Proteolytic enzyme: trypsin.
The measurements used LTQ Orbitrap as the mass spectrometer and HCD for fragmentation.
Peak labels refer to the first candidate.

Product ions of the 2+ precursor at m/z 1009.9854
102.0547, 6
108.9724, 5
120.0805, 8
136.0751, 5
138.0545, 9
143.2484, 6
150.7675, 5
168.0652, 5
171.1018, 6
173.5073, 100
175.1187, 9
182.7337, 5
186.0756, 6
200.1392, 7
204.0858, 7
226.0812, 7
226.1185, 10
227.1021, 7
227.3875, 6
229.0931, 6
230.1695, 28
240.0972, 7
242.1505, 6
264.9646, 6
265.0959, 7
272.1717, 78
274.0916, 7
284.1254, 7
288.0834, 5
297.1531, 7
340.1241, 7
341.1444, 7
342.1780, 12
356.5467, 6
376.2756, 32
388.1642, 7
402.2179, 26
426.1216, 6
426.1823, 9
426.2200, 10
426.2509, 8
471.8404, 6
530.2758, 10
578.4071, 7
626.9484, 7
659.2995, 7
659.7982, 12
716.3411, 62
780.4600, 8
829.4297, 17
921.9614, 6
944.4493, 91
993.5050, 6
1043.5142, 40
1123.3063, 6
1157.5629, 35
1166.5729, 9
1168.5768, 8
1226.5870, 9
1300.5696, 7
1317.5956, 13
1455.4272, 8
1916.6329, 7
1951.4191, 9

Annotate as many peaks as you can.
102.0547 is y1-H2O; 230.1695 is tag ion; 342.1780 is NNL internal; 388.1642 is NC[Carbamidomethyl]L internal; 402.2179 is b2; 530.2758 is b3; 716.3411 is b5; 829.4297 is b6; 944.4493 is b7; 1043.5142 is b8; 1157.5629 is b9; 1300.5696 is b10-NH3; 1317.5956 is b10

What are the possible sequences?
[TMT6plex]-GDQADLDVNC[Carbamidomethyl]LQNNLT (99%)

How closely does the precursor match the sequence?
Compared with the calculated m/z (1009.9862), the error amounts to -0.8 ppm.

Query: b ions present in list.
b2, b3, b5, b6, b7, b8, b9 and b10.